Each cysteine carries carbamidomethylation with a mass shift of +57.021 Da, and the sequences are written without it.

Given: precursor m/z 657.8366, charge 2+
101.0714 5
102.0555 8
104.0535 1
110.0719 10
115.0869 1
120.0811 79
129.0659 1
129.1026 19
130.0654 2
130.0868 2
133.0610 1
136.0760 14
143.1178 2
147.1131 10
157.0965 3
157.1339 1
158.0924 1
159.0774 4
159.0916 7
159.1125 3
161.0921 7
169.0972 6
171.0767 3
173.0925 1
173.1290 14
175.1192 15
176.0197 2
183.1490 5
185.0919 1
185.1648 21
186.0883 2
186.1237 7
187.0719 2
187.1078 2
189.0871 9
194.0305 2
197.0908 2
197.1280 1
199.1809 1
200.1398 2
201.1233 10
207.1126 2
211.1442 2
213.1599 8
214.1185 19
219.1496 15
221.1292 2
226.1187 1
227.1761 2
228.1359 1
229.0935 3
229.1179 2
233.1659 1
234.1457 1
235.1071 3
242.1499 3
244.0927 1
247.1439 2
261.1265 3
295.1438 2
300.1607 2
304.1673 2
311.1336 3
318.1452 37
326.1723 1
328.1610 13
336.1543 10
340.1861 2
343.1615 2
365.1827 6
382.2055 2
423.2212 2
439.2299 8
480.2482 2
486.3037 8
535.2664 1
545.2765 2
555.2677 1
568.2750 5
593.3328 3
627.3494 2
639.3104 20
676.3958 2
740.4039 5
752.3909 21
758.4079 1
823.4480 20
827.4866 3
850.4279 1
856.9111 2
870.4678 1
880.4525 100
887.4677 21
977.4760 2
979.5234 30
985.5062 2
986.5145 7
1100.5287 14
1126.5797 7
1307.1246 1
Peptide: TSFVGALAEYTR
Estimated probability: 99%
Elemental formula: C59H91N15O19 | Share of listed intensity explained: 59% | Bonds covered: 8 of 11 | Taxon: Trypanosoma brucei | Neutral mass: 1313.659 Da
Peak labels:
175.12: y1
439.23: y3
568.28: y4
639.31: y5
752.39: y6
880.45: y8
979.52: y9
1126.58: y10
189.09: b2
336.15: b3
158.09: y1-17
171.08: b2-18
318.15: b3-18
545.28: b6-18
161.09: a2
101.07: internal-GA-28
129.07: internal-GA
129.10: internal-VG-28
157.10: internal-VG
207.11: internal-SF-28
219.15: internal-FV-28
228.14: internal-VGA
235.11: internal-SF
242.15: internal-GAL
247.14: internal-FV
304.17: internal-FVG
102.06: imm E
120.08: imm F
136.08: imm Y

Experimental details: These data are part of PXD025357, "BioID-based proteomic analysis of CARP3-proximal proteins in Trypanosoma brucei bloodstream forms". Sample: Trypanosoma brucei. The sample: material: cells; time: bloodstream form. Protease for the digest: trypsin. Acquisition was done on Q Exactive. Charge deconvolution was applied to those fragments whose charge was readable.